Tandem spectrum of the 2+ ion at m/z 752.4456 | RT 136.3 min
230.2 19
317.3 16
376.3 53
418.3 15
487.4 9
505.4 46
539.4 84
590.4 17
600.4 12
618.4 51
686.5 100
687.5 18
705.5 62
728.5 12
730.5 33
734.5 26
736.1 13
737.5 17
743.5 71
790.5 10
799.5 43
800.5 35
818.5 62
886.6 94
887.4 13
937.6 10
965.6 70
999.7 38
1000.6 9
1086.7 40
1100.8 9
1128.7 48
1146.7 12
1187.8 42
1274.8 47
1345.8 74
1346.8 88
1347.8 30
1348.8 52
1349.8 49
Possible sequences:
- (+229.16)-STSLSLFYK(+229.16) - 0.99
Chemical formula: C65[13C]8H116N12[15N]2O19; Share of listed intensity explained: 66%; Backbone bonds with an ion: 8 of 8; Protein: Retinoblastoma-associated protein (RB1, P06400); Residues: 644-652; Observed mass: 1502.877 Da; Residues whose order the peaks leave open: none
Fragment annotation: 317.3: b1 | 376.3: y1 | 418.3: b2 | 487.4: b3-H2O | 505.4: b3 | 539.4: y2 | 590.4: a4 | 600.4: b4-H2O | 618.4: b4 | 686.5: y3 | 705.5: b5 | 743.5: p-H2O++ | 790.5: a6 | 799.5: y4 | 818.5: b6 | 886.6: y5 | 887.4: y5 iso1 | 937.6: a7 | 965.6: b7 | 999.7: y6 | 1000.6: y6 iso1 | 1086.7: y7 | 1100.8: a8 | 1128.7: b8 | 1187.8: y8

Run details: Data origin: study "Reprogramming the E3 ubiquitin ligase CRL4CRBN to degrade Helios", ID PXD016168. Species of origin: Homo sapiens. The protease here was trypsin. Recorded with CID fragmentation (instrument: Orbitrap Fusion Lumos). MS2 resolution: low (0.5 m/z tolerance).